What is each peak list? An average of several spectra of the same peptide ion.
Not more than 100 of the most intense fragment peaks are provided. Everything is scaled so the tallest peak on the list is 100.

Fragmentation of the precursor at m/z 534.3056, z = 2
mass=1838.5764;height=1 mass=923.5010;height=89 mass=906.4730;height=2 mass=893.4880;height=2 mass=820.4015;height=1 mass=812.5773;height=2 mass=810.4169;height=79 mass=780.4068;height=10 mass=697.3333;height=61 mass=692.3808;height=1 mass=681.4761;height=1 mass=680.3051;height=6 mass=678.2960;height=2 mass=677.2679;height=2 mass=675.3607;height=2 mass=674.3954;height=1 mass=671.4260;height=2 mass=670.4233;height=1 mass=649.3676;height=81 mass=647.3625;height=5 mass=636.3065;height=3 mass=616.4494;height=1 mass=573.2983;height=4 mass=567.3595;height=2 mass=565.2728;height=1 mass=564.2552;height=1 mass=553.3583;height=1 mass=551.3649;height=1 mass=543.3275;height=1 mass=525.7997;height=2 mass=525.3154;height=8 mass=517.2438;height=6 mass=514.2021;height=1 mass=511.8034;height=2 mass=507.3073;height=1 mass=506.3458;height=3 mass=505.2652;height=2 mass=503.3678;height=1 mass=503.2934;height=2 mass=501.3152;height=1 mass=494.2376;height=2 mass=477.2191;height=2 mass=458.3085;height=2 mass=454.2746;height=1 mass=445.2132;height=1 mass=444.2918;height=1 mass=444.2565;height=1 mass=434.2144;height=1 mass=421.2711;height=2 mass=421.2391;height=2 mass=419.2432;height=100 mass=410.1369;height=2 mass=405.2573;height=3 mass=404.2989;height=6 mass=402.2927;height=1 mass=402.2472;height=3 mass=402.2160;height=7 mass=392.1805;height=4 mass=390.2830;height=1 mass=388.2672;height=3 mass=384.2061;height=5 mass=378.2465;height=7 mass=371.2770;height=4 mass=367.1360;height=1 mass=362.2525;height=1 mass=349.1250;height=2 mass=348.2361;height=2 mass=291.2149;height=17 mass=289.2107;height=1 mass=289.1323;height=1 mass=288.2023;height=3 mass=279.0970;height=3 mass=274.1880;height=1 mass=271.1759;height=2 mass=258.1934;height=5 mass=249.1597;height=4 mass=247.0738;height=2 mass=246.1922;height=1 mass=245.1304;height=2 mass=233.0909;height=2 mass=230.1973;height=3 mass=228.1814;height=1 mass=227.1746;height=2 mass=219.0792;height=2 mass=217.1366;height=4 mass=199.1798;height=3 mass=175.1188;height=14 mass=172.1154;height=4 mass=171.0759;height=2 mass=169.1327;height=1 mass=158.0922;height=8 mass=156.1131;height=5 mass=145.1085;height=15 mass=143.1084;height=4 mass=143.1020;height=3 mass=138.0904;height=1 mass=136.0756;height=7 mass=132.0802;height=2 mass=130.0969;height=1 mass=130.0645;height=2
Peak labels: 175.1188 is y1 +R, 288.2023 is y2 +I, 419.2432 is y3 +M, 697.3333 is y5 +YD, 810.4169 is y6 +I, 258.1934 is b1 +[+144.1021]-L, 371.2770 is b2 +I, 649.3676 is b4 +YD, 780.4068 is b5 +M, 893.4880 is b6 +I, 158.0922 is y1-NH3, 271.1759 is y2-NH3, 402.2160 is y3-NH3, 517.2438 is y4-NH3, 680.3051 is y5-NH3, 230.1973 is a1, 506.3458 is a3, 217.1366 is MI-CO internal, 219.0792 is DM-CO internal, 245.1304 is MI internal, 247.0738 is DM internal, 279.0970 is YD internal, 392.1805 is IYD internal, 410.1369 is YDM internal, 136.0756 is imm Y, 145.1085 is cleaved tag
ID: [+144.1021]-LIYDMIR (fairly confident, 95%)
Molecular formula: C46[13C]3H82N11[15N]O12S | Matched intensity: 63% | Bond coverage: 5 of 6

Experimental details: The biological source of the sample is Plasmodium falciparum. Spectra were acquired by HCD fragmentation.